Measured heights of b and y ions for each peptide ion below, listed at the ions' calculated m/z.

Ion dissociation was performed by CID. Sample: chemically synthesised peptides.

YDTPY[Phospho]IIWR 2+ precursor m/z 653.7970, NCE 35
279.098 0.13 <b2>,
361.198 0.08 <y2>,
380.145 0.18 <b3>,
464.228 0.80 <y6(2+)>,
474.282 0.05 <y3>,
514.752 1.00 <y7(2+)>,
572.265 0.01 <y8(2+)>,
587.366 0.03 <y4>,
830.396 0.04 <y5>,
833.312 0.02 <b6>,
927.449 0.61 <y6>,
946.396 0.04 <b7>,
1028.496 0.12 <y7>,
1132.475 0.02 <b8>,
1143.523 0.01 <y8>

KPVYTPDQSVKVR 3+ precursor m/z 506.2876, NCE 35
175.119 0.04 <y1>,
226.155 0.02 <b2>,
251.179 0.01 <y4(2+)>,
274.187 0.03 <y2>,
295.171 0.03 <b5(2+)>,
325.223 0.01 <b3>,
358.724 0.29 <y6(2+)>,
401.211 0.01 <b7(2+)>,
402.282 0.09 <y3>,
416.238 0.01 <y7(2+)>,
464.764 0.12 <y8(2+)>,
465.240 0.10 <b8(2+)>,
488.287 0.08 <b4>,
501.351 0.02 <y4>,
515.288 0.09 <y9(2+)>,
558.290 0.01 <b10(2+)>,
588.383 0.12 <y5>,
589.334 0.09 <b5>,
596.820 0.37 <y10(2+)>,
622.338 0.02 <b11(2+)>,
646.354 0.23 <y11(2+)>,
671.872 0.03 <b12(2+)>,
686.387 0.10 <b6>,
694.880 1.00 <y12(2+)>,
716.441 0.04 <y6>,
801.414 0.13 <b7>,
831.468 0.01 <y7>,
928.521 0.09 <y8>,
929.473 0.05 <b8>,
1029.569 0.02 <y9>,
1192.632 0.02 <y10>

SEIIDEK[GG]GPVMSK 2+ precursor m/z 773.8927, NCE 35
217.082 0.02 <b2>,
234.145 0.09 <y2>,
330.166 0.39 <b3>,
365.185 0.34 <y3>,
430.737 0.01 <y7(2+)>,
443.250 0.12 <b4>,
464.254 0.02 <y4>,
495.258 0.01 <y8(2+)>,
552.771 0.09 <y9(2+)>,
558.277 0.10 <b5>,
561.307 0.32 <y5>,
591.804 0.01 <b10(2+)>,
609.313 0.34 <y10(2+)>,
618.328 1.00 <y6>,
657.324 0.08 <b11(2+)>,
665.855 0.55 <y11(2+)>,
687.320 0.15 <b6>,
700.840 0.03 <b12(2+)>,
730.377 0.05 <y12(2+)>,
860.466 0.43 <y7>,
929.457 0.39 <b7>,
986.479 0.14 <b8>,
989.508 0.43 <y8>,
1104.535 0.98 <y9>,
1182.600 0.29 <b10>,
1217.620 0.30 <y10>,
1313.641 0.32 <b11>,
1330.703 0.05 <y11>,
1400.673 0.12 <b12>

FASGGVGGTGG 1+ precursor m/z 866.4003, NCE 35
348.151 0.06 <y5>,
420.188 0.04 <b5>,
447.220 0.13 <y6>,
504.241 0.15 <y7>,
519.256 0.66 <b6>,
561.263 0.36 <y8>,
576.278 0.23 <b7>,
633.299 0.19 <b8>,
648.295 1.00 <y9>,
719.332 0.04 <y10>,
734.347 0.57 <b9>,
791.368 0.23 <b10>

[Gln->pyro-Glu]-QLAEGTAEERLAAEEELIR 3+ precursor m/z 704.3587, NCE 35
201.147 0.02 <y3(2+)>,
225.123 0.02 <b2>,
288.203 0.24 <y2>,
296.160 0.06 <b3>,
330.190 0.04 <y5(2+)>,
394.711 0.02 <y6(2+)>,
401.287 0.13 <y3>,
425.203 0.08 <b4>,
430.230 0.08 <y7(2+)>,
465.748 0.03 <y8(2+)>,
482.225 0.03 <b5>,
530.330 0.21 <y4>,
534.751 0.28 <b10(2+)>,
583.272 0.13 <b6>,
591.293 0.33 <b11(2+)>,
600.341 0.09 <y10(2+)>,
626.812 1.00 <b12(2+)>,
654.309 0.07 <b7>,
659.372 0.33 <y5>,
662.331 0.48 <b13(2+)>,
664.862 0.14 <y11(2+)>,
726.852 0.06 <b14(2+)>,
729.383 0.14 <y12(2+)>,
764.902 0.12 <y13(2+)>,
783.352 0.05 <b8>,
788.415 0.31 <y6>,
791.373 0.08 <b15(2+)>,
815.426 0.10 <y14(2+)>,
843.936 0.28 <y15(2+)>,
855.894 0.35 <b16(2+)>,
859.452 0.60 <y7>,
908.458 0.14 <y16(2+)>,
912.395 0.30 <b9>,
930.489 0.16 <y8>,
943.976 0.03 <y17(2+)>,
968.979 0.64 <b18(2+)>,
1000.518 0.02 <y18(2+)>,
1043.573 0.03 <y9>,
1068.496 0.06 <b10>,
1181.580 0.11 <b11>,
1252.617 0.12 <b12>,
1323.654 0.09 <b13>,
1452.697 0.03 <b14>

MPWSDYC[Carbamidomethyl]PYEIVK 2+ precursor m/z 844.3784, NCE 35
246.181 0.03 <y2>,
359.265 0.07 <y3>,
415.180 0.23 <b3>,
454.731 0.02 <y7(2+)>,
488.308 0.06 <y4>,
502.212 0.06 <b4>,
617.239 0.17 <b5>,
651.371 0.03 <y5>,
730.332 0.33 <y11(2+)>,
748.424 0.49 <y6>,
778.858 1.00 <y12(2+)>,
780.302 0.35 <b6>,
908.455 0.47 <y7>,
940.333 0.17 <b7>,
1071.518 0.36 <y8>,
1186.545 0.32 <y9>,
1200.449 0.05 <b9>,
1273.577 0.49 <y10>,
1329.491 0.13 <b10>,
1442.576 0.09 <b11>,
1459.656 0.20 <y11>,
1541.644 0.08 <b12>,
1556.709 0.02 <y12>

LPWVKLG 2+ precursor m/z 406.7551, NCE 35
189.123 0.01 <y2>,
211.144 0.08 <b2>,
301.687 0.12 <y5(2+)>,
317.218 0.02 <y3>,
350.213 1.00 <y6(2+)>,
369.239 0.04 <b6(2+)>,
397.223 0.04 <b3>,
416.287 0.04 <y4>,
496.292 0.01 <b4>,
602.366 0.26 <y5>,
624.387 0.02 <b5>,
699.419 0.07 <y6>

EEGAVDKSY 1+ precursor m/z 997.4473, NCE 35
316.114 0.02 <b3>,
387.151 0.02 <b4>,
397.208 0.11 <y3>,
486.219 0.04 <b5>,
512.235 0.16 <y4>,
601.246 0.08 <b6>,
611.304 0.05 <y5>,
682.341 0.02 <y6>,
729.341 0.12 <b7>,
739.362 0.20 <y7>,
816.373 1.00 <b8>,
868.405 0.06 <y8>

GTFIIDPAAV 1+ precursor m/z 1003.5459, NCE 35
357.213 0.12 <y4>,
419.229 0.06 <b4>,
472.240 0.08 <y5>,
532.313 0.04 <b5>,
585.324 0.04 <y6>,
647.340 0.15 <b6>,
698.408 0.04 <y7>,
815.430 0.22 <b8>,
845.477 0.04 <y8>,
886.467 1.00 <b9>

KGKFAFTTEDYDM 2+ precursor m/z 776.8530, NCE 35
265.085 0.04 <y2>,
314.219 0.03 <b3>,
428.149 0.04 <y3>,
461.287 0.03 <b4>,
505.769 0.02 <b9(2+)>,
532.324 0.07 <b5>,
543.176 0.01 <y4>,
563.282 0.13 <b10(2+)>,
644.814 0.14 <b11(2+)>,
672.218 0.02 <y5>,
679.393 0.15 <b6>,
684.295 0.05 <y11(2+)>,
702.328 1.00 <b12(2+)>,
712.806 0.08 <y12(2+)>,
780.440 0.01 <b7>,
874.313 0.05 <y7>,
881.488 0.06 <b8>,
1010.531 0.11 <b9>,
1021.382 0.04 <y8>,
1092.419 0.02 <y9>,
1125.557 0.24 <b10>,
1239.487 0.01 <y10>,
1288.621 0.07 <b11>,
1367.582 0.01 <y11>,
1403.648 0.02 <b12>,
1424.604 0.06 <y12>